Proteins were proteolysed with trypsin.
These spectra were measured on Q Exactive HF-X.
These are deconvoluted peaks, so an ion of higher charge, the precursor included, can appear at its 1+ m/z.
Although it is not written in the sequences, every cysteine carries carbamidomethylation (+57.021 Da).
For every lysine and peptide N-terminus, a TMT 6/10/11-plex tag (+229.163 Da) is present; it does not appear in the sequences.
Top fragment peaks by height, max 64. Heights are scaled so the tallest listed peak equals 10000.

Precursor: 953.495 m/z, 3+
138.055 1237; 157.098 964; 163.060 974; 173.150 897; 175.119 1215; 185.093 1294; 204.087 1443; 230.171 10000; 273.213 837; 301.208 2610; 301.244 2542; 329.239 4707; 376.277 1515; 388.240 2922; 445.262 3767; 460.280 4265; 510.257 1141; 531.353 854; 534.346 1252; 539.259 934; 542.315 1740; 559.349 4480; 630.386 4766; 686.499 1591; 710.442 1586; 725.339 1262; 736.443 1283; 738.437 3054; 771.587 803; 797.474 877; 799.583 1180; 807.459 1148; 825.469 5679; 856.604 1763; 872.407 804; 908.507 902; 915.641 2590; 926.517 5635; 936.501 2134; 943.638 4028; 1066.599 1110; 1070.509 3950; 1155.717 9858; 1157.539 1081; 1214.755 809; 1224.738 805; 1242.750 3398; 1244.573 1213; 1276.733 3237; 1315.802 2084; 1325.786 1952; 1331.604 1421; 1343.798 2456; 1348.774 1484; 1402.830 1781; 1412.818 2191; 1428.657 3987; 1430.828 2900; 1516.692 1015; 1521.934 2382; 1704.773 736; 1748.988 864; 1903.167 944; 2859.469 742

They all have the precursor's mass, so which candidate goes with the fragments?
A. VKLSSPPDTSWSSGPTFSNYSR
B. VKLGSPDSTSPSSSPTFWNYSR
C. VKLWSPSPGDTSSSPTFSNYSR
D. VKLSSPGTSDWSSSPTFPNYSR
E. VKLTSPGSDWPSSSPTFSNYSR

Final answer: B, VKLGSPDSTSPSSSPTFWNYSR.

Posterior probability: 0.99
Fragment annotation:
175.119 → y1+
230.171 → tag ion
301.244 → a1+
329.239 → b1+
539.259 → y4+
686.499 → b2+
725.339 → y5+
771.587 → a3+
799.583 → b3+
856.604 → b4+
872.407 → y6+
915.641 → a5+
943.638 → b5+
1070.509 → y8+
1155.717 → b7+
1157.539 → y9+
1214.755 → a8+
1224.738 → b8-H2O+
1242.750 → b8+
1244.573 → y10+
1315.802 → a9+
1325.786 → b9-H2O+
1331.604 → y11+
1343.798 → b9+
1402.830 → a10+
1412.818 → b10-H2O+
1428.657 → y12+
1430.828 → b10+